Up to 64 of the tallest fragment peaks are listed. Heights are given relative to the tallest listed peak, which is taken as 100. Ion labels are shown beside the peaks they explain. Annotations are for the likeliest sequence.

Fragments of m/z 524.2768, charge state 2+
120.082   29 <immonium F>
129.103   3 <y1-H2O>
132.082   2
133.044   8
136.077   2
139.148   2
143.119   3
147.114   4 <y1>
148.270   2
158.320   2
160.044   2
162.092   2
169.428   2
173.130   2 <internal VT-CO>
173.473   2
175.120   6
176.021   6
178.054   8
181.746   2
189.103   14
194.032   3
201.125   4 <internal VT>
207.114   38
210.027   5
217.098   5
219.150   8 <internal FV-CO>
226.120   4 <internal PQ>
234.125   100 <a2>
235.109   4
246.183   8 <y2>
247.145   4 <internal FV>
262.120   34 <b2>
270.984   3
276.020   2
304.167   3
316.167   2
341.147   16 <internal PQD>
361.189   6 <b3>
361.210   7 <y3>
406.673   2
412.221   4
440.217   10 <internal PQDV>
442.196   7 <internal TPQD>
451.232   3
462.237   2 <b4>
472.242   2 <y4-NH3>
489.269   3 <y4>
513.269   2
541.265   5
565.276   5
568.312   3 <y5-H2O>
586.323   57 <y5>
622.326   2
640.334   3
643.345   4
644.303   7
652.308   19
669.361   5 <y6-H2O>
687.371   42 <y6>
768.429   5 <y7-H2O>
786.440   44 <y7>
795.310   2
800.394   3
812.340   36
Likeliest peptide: [Carbamidomethyl]-GFVTPQDVK
Reliability: 70%
Next best: none close
Measured neutral mass: 1046.539 Da

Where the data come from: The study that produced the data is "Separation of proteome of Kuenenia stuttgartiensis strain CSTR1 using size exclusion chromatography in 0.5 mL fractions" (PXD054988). Sample: Candidatus Kuenenia stuttgartensis. Conditions of this sample: run type: fraction series; strain: CSTR1; material: cell extract; extract: size exclusion fraction F18 (0.5 mL); fraction: F18. The sample was digested using trypsin. The instrument was Orbitrap Fusion, and the fragmentation method was HCD.